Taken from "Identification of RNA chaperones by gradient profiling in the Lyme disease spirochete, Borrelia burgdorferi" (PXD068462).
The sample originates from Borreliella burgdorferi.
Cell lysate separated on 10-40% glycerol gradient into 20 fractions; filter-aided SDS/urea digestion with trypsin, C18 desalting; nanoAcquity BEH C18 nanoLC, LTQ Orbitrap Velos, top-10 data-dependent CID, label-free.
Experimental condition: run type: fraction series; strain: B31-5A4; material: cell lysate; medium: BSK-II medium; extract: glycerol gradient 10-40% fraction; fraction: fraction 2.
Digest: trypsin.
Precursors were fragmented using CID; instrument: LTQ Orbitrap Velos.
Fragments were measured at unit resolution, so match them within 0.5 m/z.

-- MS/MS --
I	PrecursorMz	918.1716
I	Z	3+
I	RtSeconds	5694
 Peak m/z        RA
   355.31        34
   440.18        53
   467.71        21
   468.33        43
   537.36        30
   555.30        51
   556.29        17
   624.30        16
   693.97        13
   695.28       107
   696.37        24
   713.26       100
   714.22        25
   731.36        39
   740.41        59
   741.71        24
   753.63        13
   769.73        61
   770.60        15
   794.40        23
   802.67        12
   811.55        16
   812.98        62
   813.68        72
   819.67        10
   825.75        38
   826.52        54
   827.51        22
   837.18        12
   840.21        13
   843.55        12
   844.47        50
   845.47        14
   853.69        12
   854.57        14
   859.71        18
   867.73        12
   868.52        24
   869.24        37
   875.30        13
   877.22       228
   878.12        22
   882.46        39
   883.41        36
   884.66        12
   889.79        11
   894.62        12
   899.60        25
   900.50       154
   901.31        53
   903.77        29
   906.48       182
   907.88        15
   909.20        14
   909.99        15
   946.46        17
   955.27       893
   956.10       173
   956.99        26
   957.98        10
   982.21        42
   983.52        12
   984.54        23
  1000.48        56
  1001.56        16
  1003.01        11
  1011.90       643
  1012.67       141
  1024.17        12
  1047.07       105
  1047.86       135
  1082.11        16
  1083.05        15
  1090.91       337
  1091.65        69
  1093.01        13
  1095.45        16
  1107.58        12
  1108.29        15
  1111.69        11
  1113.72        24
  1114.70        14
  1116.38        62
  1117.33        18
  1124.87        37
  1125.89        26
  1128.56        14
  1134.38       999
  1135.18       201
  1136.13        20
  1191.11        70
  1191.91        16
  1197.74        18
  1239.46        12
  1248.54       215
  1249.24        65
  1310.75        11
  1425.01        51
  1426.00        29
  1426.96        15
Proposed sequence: EQDISSAIGVQSLPTILFIPVDGKPK
Assignment confidence: 99%
Modified residues: none
Formula: C125H206N30O39
Share of listed intensity explained: 57%
Protein: Thioredoxin (trxA, O51088)
Residues: 71-96
Neutral mass: 2751.493 Da
Interpreted peaks:
y7 740.41
y10 1113.72
y13 1425.01
y14^2 769.73
y15^2 812.98
y18^2 955.27
y19^2 1011.90
y20^2 1047.07
y21^2 1090.91
y22^2 1134.38
y24^2 1248.54
b7 731.36
b8 844.47
b5-H2O 555.30
y16^2 or b17^2 877.22
b5-H2O M+1 556.29
b8 M+1 845.47
y10 M+1 1114.70
y13 M+1 1426.00